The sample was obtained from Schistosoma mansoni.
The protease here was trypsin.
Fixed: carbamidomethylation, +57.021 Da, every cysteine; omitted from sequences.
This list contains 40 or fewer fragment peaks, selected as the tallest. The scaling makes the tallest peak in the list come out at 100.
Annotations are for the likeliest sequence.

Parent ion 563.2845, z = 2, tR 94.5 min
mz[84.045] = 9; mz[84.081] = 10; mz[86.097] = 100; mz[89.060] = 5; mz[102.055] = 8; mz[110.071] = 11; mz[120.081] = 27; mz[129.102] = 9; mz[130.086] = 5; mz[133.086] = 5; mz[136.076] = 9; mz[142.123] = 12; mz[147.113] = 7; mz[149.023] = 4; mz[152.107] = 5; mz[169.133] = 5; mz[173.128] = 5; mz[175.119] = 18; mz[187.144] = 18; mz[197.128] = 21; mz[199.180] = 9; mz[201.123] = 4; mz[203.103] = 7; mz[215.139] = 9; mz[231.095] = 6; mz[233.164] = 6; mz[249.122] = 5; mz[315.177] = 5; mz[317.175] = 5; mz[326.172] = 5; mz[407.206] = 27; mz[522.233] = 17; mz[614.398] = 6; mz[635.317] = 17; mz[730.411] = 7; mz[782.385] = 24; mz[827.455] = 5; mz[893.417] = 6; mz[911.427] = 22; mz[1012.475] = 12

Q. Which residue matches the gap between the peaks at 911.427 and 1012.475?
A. Gap of 101.048 observed, consistent with residue mass 101.048 for threonine (T).

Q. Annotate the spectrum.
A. y1 175.119 | y3 407.206 | y4 522.233 | y5 635.317 | y6 782.385 | y7 911.427 | y8 1012.475 | b2 215.139 | y7-H2O 893.417 | b2-H2O 197.128 | b3-H2O 326.172 | a2 187.144 | imm(E-H2O) 84.045 | imm(L/I) 86.097 | imm(E) 102.055 | imm(F) 120.081

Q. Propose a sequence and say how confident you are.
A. LTEFLDTMR
Probability correct: 99%

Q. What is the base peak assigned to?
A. m/z 86.097 is identified as imm(L/I), representing the immonium ion of leucine or isoleucine.